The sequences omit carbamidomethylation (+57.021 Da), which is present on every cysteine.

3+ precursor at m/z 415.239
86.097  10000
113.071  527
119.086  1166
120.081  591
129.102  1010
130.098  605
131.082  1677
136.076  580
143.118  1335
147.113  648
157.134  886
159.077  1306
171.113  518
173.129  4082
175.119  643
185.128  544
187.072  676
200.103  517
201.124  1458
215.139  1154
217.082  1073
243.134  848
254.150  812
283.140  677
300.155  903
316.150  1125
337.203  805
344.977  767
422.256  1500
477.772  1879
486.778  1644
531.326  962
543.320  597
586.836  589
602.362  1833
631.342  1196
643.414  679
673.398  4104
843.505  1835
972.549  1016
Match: ASIEGIAALRDK (near certain)
Calculated mass: 1242.6932 Da; Share of listed intensity explained: 81%; Cleavages seen: 8 of 11; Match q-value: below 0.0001; Protein match: HAMP domain-containing protein (H16_B1933, Q0JZV9); Protein's organism: Cupriavidus necator; Neutral mass: 1242.695 Da; Order not fixed by the main ion series: G5-I6, L9-D11
Peak assignments: imm(L/I) at 86.097 | y6 at 673.398 | internal-SI-CO at 173.129 | y9-H2O++ at 477.772 | y8 at 843.505 | y5 at 602.362 | a2 at 131.082 | y9++ at 486.778 | y8++ at 422.256 | internal-SI at 201.124 | internal-GI-CO at 143.118 | b2 at 159.077 | internal-IE-CO at 215.139 | y9 at 972.549 | y1-H2O at 129.102 | y4 at 531.326 | internal-IEG at 300.155 | internal-IA-CO at 157.134 | internal-IE at 243.134 | b3-H2O at 254.150 | y6++ at 337.203 | internal-EG at 187.072 | y1 at 147.113 | y10++ at 543.320 | y11++ at 586.836 | internal-IA at 185.128 | internal-GI at 171.113

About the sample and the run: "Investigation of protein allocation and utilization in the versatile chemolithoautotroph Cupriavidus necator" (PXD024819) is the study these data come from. Source species: Cupriavidus necator H16. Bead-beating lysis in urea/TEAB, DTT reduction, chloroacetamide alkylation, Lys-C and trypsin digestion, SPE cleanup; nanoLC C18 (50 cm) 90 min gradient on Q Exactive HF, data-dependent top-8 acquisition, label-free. Conditions of this sample: strain: H16 (DSM 428); genome: GCA_000009285.2; material: whole cells; setting: chemostat steady state; medium: minimal medium, ammonium limitation (fructose carbon source); dilution rate: 0.25 per hour. The protease used was trypsin. Measured on Q Exactive HF (HCD).